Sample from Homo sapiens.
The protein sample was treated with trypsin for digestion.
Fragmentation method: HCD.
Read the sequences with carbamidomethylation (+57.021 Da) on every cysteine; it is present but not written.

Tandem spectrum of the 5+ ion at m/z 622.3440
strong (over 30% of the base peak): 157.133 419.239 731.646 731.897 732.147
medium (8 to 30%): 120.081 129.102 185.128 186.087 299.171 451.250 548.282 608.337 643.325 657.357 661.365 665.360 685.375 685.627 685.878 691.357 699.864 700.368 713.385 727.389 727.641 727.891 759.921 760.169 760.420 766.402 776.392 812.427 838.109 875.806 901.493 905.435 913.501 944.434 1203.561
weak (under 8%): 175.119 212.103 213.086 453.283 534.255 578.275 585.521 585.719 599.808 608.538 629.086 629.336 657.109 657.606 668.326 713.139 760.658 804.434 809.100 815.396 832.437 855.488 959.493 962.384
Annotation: y1 (175.119) | y9^2 (599.808) | y10^2 (643.325) | y11^2 (699.864) | y18^3 (766.402) | y19^3 (809.100) | y20^3 (838.109) | y21^3 (875.806) | y22^3 (913.501) | y24^5 (585.521) | b2 (185.128) | b15^2 (855.488) | y11-NH3^2 (691.357) | a2 (157.133) | int(LGQ) (299.171) | immonium F (120.081) | y24^5+i (585.719) | y11^2+i (700.368)
Proposed sequence: ALGQLISKYSLRELHLSFTQGFWRTR (high, 90%)
PTMs: none; Calculated monoisotopic mass: 3106.6829 Da; Error: +0.2 ppm; Intensity explained: 25%; Cleavages seen: 10 of 25; From protein: GPI-anchor transamidase component PIGT (PIGT, Q969N2); Taxon: Homo sapiens